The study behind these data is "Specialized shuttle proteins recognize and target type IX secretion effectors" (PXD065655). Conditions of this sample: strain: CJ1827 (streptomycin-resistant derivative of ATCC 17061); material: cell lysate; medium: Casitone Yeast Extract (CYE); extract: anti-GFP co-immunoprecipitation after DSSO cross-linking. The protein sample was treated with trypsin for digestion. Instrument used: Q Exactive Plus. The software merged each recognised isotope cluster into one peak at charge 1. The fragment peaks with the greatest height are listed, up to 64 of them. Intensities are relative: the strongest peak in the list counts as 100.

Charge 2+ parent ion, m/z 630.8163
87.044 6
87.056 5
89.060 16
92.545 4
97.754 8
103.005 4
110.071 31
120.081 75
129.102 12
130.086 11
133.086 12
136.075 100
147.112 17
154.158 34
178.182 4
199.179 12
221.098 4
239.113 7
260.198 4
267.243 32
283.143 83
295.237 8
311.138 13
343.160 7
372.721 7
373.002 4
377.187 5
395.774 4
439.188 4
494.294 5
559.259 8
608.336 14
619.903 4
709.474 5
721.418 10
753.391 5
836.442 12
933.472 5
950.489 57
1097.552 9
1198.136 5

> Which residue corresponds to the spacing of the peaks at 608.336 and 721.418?
The distance between the peaks is 113.082, which fits the residue mass of leucine or isoleucine (L/I), 113.084.

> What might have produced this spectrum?
  YFNDINSFLK - 0.99

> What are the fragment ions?
87.056: immonium N; 120.081: immonium F; 129.102: y(1)-H2O; 130.086: y(1)-NH3; 136.075: immonium Y; 147.112: y(1); 260.198: y(2); 283.143: a(2); 311.138: b(2); 343.160: internal NDI; 494.294: y(4); 608.336: y(5); 721.418: y(6); 836.442: y(7); 933.472: y(8)-NH3; 950.489: y(8); 1097.552: y(9)